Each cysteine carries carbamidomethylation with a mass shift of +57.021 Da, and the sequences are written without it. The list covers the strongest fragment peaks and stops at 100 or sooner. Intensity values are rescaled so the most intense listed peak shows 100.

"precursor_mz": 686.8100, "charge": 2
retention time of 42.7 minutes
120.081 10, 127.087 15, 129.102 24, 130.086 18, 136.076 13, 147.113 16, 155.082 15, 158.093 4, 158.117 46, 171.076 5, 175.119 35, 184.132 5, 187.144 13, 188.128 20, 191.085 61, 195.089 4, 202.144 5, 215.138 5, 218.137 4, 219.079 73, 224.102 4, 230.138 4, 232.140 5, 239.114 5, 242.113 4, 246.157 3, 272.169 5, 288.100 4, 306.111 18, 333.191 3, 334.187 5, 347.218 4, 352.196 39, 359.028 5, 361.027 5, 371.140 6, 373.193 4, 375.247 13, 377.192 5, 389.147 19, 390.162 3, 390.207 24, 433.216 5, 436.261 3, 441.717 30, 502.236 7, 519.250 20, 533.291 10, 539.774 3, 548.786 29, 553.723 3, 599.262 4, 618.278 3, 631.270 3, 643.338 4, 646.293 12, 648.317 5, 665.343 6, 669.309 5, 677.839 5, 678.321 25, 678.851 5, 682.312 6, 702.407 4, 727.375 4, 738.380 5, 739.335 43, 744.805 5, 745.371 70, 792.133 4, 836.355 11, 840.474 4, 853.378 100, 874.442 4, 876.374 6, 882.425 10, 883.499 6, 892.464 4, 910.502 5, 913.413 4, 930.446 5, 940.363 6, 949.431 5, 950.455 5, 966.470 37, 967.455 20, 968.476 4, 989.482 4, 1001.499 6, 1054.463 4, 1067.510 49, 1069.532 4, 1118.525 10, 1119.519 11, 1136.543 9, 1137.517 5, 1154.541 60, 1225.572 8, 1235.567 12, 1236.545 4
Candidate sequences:
1. M(+15.99)ASTINGYEGTGR (prob. 99%)
Modified residues: oxidation on M1; Calculated monoisotopic mass: 1371.6089 Da; Protein's organism: Homo sapiens; Measured neutral mass: 1371.605 Da; Order taken from the database: none
Peaks accounted for:
| m/z | ion |
|---|---|
| 136.076 | immonium Y |
| 155.082 | b2-CH4SO |
| 158.093 | y1-NH3 |
| 175.119 | y1 |
| 187.144 | int TI-CO |
| 191.085 | a2 |
| 215.138 | int TI |
| 219.079 | b2 |
| 232.140 | y2 |
| 242.113 | b3-CH4SO |
| 288.100 | b3-H2O |
| 306.111 | b3 |
| 333.191 | y3 |
| 389.147 | b4-H2O |
| 390.207 | y4 |
| 502.236 | b5-H2O |
| 519.250 | y5 |
| 682.312 | y6 |
| 739.335 | y7 |
| 836.355 | b8-H2O |
| 853.378 | y8 |
| 949.431 | y9-NH3 |
| 966.470 | y9 |
| 1067.510 | y10 |
| 1137.517 | y11-NH3 |
| 1154.541 | y11 |
| 1225.572 | y12 |

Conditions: Derived from Homo sapiens. Recorded for this sample: run type: fraction series; strain: HEK293; material: cells; dose: 250 µg peptide; fraction: 04. Precursor fragmentation: HCD.